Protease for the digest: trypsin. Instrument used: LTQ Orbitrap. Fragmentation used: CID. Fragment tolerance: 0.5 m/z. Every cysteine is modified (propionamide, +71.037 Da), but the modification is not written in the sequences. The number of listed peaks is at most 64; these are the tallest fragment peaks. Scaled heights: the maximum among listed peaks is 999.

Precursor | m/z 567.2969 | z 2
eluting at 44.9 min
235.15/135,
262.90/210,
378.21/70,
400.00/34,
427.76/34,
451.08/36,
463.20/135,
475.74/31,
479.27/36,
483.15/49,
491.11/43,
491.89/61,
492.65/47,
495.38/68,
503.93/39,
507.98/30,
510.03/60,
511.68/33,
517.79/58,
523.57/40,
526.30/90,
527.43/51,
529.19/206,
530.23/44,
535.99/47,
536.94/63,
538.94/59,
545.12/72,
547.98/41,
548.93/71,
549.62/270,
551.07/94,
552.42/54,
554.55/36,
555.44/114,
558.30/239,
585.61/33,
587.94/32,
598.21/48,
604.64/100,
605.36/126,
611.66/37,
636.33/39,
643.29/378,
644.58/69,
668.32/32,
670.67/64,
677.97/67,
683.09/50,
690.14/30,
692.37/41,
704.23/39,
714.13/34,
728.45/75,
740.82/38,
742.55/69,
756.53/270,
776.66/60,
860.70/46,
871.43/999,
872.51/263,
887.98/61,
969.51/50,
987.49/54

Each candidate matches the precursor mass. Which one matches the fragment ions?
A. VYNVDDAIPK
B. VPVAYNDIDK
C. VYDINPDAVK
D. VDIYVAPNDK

The answer is VYDINPDAVK, option C.

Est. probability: 99%
Annotation:
- 235.15: a2
- 262.90: b2
- 378.21: b3
- 463.20: a4
- 491.11: b4
- 529.19: y5
- 530.23: y5 M+1
- 558.30: prec-H2O++
- 605.36: b5
- 643.29: y6
- 756.53: y7
- 871.43: y8
- 872.51: y8 M+1
- 969.51: b9-H2O
- 987.49: b9